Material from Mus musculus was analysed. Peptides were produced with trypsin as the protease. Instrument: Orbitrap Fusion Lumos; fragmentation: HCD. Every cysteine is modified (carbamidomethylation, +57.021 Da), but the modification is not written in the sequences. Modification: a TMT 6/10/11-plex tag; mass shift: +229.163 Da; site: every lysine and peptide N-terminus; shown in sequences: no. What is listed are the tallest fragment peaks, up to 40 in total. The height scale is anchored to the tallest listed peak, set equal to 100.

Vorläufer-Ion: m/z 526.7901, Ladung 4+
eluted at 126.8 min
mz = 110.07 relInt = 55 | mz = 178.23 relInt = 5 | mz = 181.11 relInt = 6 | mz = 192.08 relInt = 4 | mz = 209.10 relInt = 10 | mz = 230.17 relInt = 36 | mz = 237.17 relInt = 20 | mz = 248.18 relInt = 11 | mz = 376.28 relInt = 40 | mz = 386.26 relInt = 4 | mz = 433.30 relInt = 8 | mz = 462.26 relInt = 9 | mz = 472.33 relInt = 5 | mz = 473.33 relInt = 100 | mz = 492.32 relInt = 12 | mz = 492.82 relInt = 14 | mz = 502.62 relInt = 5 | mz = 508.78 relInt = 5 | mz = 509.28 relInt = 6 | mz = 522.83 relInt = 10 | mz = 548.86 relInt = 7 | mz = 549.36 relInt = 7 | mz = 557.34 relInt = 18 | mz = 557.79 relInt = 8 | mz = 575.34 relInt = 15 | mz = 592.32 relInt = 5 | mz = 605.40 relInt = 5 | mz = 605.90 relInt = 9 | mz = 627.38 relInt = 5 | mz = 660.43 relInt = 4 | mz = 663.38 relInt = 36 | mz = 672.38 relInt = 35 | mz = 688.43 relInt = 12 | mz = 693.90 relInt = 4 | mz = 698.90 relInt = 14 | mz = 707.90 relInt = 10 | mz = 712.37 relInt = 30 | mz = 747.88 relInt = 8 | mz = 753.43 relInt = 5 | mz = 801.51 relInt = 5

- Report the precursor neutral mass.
  2103.131 Da, the result of (m/z minus 1.00728) times 4.

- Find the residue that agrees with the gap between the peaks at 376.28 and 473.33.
  Delta = 97.05; match: proline (P) (residue mass 97.05).

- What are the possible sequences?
  TMLLLSRS(ph)PDAHPK - 95%

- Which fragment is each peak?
  110.07 (imm H) | 181.11 (internal-AH-CO) | 209.10 (internal-AH) | 230.17 (cleaved tag) | 237.17 (y2(2+)) | 376.28 (y1) | 462.26 (b2) | 473.33 (y2) | 522.83 (b7(2+)) | 557.34 (b3-H2O) | 575.34 (b3) | 660.43 (a4) | 663.38 (b10-H3PO4(2+)) | 688.43 (b4) | 698.90 (b11-H3PO4(2+)) | 712.37 (b10(2+)) | 747.88 (b11(2+)) | 801.51 (b5)

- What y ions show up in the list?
  y1 and y2.

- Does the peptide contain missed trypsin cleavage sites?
  1 missed, following R7.